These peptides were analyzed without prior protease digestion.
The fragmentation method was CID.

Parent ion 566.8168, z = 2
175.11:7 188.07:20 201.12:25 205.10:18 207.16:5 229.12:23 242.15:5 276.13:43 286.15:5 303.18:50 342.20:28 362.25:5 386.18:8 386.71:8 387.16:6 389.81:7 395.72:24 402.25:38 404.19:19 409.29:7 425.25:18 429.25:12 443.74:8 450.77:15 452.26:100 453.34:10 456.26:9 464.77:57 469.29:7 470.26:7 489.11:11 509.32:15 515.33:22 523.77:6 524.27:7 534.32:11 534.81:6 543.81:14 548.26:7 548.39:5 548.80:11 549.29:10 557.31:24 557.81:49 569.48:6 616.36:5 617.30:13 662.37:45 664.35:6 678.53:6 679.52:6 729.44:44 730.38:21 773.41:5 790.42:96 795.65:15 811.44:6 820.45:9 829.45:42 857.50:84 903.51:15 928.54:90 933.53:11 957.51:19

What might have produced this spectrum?
* AQLRFIQAW | confident, 99%

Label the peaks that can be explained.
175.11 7 ?
188.07 20 ?
201.12 25 ?
205.10 18 y1+
207.16 5 ?
229.12 23 ?
242.15 5 internal QL
276.13 43 y2+
286.15 5 ?
303.18 50 ?
342.20 28 ?
362.25 5 ?
386.18 8 y3-H2O+
386.71 8 ?
387.16 6 y3-NH3+
389.81 7 ?
395.72 24 ?
402.25 38 ?
404.19 19 y3+
409.29 7 ?
425.25 18 ?
429.25 12 b7++
443.74 8 ?
450.77 15 ?
452.26 100 b4-NH3+
453.34 10 ?
456.26 9 b8-NH3++
464.77 57 b8++
469.29 7 b4+
470.26 7 ?
489.11 11 ?
509.32 15 ?
515.33 22 ?
523.77 6 ?
524.27 7 ?
534.32 11 ?
534.81 6 ?
543.81 14 ?
548.26 7 ?
548.39 5 ?
548.80 11 ?
549.29 10 ?
557.31 24 ?
557.81 49 precursor-H2O++
569.48 6 ?
616.36 5 b5+
617.30 13 ?
662.37 45 ?
664.35 6 ?
678.53 6 ?
679.52 6 ?
729.44 44 b6+
730.38 21 ?
773.41 5 ?
790.42 96 ?
795.65 15 ?
811.44 6 ?
820.45 9 y6+
829.45 42 ?
857.50 84 b7+
903.51 15 ?
928.54 90 b8+
933.53 11 y7+
957.51 19 ?
Further peaks fit a co-eluting peptide: DLIQM[Oxidation]LVQR, charge 2, m/z 566.31; its peaks: b2+ 229.12, y2+ 303.18, b3+ 342.20, y3+ 402.25, b4+ 470.26, y4+ 515.33, b5+ 617.30, y5+ 662.37, b6+ 730.38, y6+ 790.42, b7+ 829.45, y7+ 903.51, b8+ 957.51